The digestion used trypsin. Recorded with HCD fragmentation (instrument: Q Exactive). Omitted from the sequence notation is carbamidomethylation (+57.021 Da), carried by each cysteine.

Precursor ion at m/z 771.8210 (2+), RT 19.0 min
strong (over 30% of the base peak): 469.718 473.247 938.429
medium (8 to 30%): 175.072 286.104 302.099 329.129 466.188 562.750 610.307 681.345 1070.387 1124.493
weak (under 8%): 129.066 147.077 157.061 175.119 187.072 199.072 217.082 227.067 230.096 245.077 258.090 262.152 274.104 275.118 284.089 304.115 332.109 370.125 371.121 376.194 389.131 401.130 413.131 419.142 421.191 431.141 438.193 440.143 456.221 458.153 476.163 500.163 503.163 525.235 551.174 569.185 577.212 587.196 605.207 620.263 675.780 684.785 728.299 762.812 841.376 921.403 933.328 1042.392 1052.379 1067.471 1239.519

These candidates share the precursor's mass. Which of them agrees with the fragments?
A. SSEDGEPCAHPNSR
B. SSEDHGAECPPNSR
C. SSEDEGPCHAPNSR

SSEDGEPCAHPNSR, candidate A.

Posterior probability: 99%
Identified fragments:
y1: 175.12
y2: 262.15
y3: 376.19
y4: 473.25
y5: 610.31
y6: 681.35
y7: 841.38
y7^2: 421.19
y8: 938.43
y8^2: 469.72
y9: 1067.47
y10: 1124.49
y10^2: 562.75
y11: 1239.52
y11^2: 620.26
y12^2: 684.79
y13^2: 728.30
b2: 175.07
b3: 304.12
b4: 419.14
b5: 476.16
b6: 605.21
b9: 933.33
b10: 1070.39
y4-NH3: 456.22
y8-NH3: 921.40
y9-H2O^2: 525.24
y12-H2O^2: 675.78
b2-H2O: 157.06
b3-H2O: 286.10
b4-H2O: 401.13
b5-H2O: 458.15
b6-H2O: 587.20
b10-H2O: 1052.38
a2: 147.08
a6: 577.21
a10: 1042.39
parent-H2O^2: 762.81
int GE: 187.07
int SE-H2O: 199.07
int SE: 217.08
int ED-H2O: 227.07
int PC-CO: 230.10
int ED: 245.08
int PC: 258.09
int EDG-H2O: 284.09
int EDG: 302.10
int PCA: 329.13
int SED: 332.11
int SEDG: 389.13
int EDGE: 431.14
int PCAH: 466.19